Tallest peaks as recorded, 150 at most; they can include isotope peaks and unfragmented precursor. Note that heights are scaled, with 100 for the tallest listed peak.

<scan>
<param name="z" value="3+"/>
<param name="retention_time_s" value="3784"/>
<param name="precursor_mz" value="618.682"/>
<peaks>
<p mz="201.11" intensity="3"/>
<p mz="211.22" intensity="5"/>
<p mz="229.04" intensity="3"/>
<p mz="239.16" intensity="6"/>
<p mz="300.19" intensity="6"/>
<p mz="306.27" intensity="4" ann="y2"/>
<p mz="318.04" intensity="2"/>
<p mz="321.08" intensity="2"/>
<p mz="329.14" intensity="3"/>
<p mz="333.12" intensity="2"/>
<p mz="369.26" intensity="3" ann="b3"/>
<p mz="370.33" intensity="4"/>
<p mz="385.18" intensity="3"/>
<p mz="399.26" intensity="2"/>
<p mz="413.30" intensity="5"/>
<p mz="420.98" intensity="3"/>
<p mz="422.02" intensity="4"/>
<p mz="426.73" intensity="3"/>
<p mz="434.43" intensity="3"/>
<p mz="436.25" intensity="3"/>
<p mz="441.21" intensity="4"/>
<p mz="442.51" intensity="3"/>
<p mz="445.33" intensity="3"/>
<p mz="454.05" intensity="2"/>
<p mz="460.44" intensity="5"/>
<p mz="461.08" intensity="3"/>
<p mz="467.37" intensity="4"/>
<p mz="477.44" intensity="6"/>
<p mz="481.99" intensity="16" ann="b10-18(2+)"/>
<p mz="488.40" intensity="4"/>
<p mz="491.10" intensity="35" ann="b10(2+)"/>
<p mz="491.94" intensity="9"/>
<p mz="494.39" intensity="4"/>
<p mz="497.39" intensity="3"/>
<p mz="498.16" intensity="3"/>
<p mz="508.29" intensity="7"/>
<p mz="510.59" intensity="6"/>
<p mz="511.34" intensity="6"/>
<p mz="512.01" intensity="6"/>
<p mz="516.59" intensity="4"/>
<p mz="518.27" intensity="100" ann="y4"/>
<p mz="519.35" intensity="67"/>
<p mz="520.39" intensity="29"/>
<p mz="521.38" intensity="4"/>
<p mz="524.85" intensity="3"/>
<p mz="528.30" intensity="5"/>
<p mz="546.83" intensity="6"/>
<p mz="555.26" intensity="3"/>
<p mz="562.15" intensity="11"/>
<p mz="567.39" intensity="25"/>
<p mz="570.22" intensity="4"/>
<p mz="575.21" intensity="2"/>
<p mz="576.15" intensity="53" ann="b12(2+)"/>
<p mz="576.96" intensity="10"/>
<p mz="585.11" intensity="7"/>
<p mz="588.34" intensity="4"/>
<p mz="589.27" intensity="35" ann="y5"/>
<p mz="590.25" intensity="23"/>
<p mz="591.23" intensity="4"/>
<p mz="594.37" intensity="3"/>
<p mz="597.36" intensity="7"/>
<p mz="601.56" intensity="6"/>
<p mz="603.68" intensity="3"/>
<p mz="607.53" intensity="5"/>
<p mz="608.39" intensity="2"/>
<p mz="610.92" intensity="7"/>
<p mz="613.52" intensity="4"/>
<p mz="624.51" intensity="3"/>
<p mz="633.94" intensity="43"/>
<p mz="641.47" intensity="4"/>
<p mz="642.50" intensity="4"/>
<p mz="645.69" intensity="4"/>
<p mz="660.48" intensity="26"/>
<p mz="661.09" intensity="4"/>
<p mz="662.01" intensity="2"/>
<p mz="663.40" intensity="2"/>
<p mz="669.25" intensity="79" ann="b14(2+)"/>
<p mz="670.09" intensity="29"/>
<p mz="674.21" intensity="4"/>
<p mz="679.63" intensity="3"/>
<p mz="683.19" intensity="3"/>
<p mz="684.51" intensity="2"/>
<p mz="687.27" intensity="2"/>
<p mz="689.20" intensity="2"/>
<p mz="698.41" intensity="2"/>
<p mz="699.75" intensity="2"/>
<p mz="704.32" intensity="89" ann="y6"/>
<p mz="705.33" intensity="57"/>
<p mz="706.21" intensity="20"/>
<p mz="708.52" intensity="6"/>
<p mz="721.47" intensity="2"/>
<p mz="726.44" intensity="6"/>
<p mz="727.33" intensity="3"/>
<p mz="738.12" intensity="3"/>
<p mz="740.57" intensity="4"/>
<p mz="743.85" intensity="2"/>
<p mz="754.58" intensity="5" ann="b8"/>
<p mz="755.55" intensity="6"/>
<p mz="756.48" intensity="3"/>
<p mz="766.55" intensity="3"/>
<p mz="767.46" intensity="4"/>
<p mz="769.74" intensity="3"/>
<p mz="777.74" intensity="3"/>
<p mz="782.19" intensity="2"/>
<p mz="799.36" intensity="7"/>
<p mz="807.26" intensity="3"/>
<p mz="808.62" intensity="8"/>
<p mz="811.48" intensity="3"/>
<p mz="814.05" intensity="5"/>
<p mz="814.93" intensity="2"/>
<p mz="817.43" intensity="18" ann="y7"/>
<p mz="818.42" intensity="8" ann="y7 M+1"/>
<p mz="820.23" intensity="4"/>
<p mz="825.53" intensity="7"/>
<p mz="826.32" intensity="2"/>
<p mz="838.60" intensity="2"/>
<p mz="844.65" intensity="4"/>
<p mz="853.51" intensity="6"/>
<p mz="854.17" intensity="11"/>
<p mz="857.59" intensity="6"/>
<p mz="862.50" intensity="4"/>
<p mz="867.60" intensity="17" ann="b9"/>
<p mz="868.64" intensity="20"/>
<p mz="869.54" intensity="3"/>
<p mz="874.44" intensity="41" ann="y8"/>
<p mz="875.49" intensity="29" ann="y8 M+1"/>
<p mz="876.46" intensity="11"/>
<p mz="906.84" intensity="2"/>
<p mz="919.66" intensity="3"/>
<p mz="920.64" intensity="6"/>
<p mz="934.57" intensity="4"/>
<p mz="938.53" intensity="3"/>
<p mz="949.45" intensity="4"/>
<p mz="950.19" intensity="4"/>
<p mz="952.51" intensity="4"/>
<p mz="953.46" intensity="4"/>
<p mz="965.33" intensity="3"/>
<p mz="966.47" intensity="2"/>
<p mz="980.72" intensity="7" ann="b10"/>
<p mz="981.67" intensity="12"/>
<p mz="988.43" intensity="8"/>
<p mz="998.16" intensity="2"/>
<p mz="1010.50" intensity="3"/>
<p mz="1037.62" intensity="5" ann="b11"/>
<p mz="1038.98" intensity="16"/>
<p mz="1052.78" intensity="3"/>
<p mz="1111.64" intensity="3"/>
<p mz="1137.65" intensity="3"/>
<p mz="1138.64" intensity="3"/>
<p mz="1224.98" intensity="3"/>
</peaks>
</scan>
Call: RVLGTGLGLLGIDAPDRM [98%]
Mods: none | Monoisotopic mass: 1853.0193 Da | Matched intensity: 39% | Source protein: Arginine--tRNA ligase (argS, A0A9X5LTM4) | Measured neutral mass: 1853.024 Da

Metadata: Taxonomy: Cutibacterium granulosum DSM 20700. The proteins underwent trypsin digestion. The mass spectrometer used was Orbitrap Fusion Lumos, with CID as the fragmentation method. Fragment masses are of low resolution, good to about 0.5 m/z.